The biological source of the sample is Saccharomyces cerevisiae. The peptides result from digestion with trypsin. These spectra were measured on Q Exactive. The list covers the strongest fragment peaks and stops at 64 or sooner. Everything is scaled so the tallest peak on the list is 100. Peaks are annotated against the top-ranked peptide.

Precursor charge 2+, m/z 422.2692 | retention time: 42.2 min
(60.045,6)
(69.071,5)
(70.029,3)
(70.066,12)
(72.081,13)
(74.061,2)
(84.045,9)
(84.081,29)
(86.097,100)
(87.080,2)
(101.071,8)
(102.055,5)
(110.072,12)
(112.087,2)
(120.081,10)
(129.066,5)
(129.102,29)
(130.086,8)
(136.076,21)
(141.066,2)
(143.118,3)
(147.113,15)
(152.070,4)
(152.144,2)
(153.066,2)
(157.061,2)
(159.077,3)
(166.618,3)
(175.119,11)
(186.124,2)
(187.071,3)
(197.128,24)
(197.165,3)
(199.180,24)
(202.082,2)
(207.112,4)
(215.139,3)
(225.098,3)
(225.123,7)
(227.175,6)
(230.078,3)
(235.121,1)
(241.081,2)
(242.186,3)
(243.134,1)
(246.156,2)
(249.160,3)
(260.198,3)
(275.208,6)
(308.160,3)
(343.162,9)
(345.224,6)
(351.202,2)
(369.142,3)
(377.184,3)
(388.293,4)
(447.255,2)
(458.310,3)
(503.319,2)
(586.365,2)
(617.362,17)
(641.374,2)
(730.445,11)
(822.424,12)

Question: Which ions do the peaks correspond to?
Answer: 147.113 y1 +K | 275.208 y2 +K | 388.293 y3 +L | 503.319 y4 +D | 617.362 y5 +N | 730.445 y6 +L | 227.175 b2 +IL | 129.102 y1-H2O | 130.086 y1-NH3 | 199.180 a2 | 343.162 int(LND) | 84.081 imm(K-NH3) | 86.097 imm(L/I)

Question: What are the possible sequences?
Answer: ILNDLKK
Confidence: 95%
Lower-ranked matches: none

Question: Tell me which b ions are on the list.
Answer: b2.